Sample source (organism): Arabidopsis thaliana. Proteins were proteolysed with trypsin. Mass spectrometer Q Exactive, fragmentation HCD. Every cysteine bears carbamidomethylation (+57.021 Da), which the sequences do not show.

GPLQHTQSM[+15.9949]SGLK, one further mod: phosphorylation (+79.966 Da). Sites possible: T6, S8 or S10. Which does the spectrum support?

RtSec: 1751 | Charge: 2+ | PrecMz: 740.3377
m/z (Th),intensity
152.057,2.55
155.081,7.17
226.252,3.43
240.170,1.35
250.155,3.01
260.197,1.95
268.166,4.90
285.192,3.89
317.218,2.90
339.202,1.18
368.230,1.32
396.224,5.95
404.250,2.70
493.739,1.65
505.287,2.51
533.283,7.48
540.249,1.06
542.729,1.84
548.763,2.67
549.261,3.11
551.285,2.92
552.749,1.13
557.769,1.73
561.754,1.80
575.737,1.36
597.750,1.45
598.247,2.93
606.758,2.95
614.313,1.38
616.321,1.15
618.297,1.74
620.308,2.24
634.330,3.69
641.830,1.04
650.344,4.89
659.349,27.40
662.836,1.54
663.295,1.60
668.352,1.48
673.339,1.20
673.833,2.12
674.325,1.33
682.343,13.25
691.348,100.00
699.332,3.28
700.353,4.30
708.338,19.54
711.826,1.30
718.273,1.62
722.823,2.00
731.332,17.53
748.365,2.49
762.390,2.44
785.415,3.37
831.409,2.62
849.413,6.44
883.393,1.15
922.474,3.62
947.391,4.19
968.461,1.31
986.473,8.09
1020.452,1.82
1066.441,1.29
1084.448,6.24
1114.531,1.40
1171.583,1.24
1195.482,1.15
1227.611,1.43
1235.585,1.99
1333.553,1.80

The modification is on S8: GPLQHTQS[+79.9663]M[+15.9949]SGLK. The evidence from b6+ at 634.330 and b7+ at 762.390 fits S8 and not T6. ion(s): y4+ at 404.250 and y5+ at 551.285 | fits: S8 | does not fit: S10.

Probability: 99%
Matched peaks: b2+ = 155.08, a3+ = 240.17, b3-H2O+ = 250.16, y2+ = 260.20, b3+ = 268.17, y3+ = 317.22, int PLQ = 339.20, a4+ = 368.23, b4+ = 396.22, y4+ = 404.25, y9-H3PO4++ = 493.74, a5+ = 505.29, b5+ = 533.28, y9++ = 542.73, y5+ = 551.29, y10-H3PO4++ = 557.77, b11-H3PO4++ = 561.75, y10-H2O++ = 597.75, y10-NH3++ = 598.25, y10++ = 606.76, y11-H3PO4++ = 614.31, b6-H2O+ = 616.32, b12-H3PO4++ = 618.30, y6-H3PO4+ = 620.31, b6+ = 634.33, y12-H3PO4++ = 662.84, y11++ = 663.30, parent-H3PO4++ = 691.35, parent-CH4SO++ = 708.34, y12++ = 711.83, parent-H2O++ = 731.33, y7-H3PO4+ = 748.37, b7+ = 762.39, b8-H3PO4+ = 831.41, y8-H3PO4+ = 849.41, y8-CH4SO+ = 883.39, y8+ = 947.39, y9-H3PO4+ = 986.47, y9-CH4SO+ = 1020.45, y9-H2O+ = 1066.44, y9+ = 1084.45, y10-H3PO4+ = 1114.53, y10-NH3+ = 1195.48, y11-H3PO4+ = 1227.61, b12-H3PO4+ = 1235.59, b12+ = 1333.55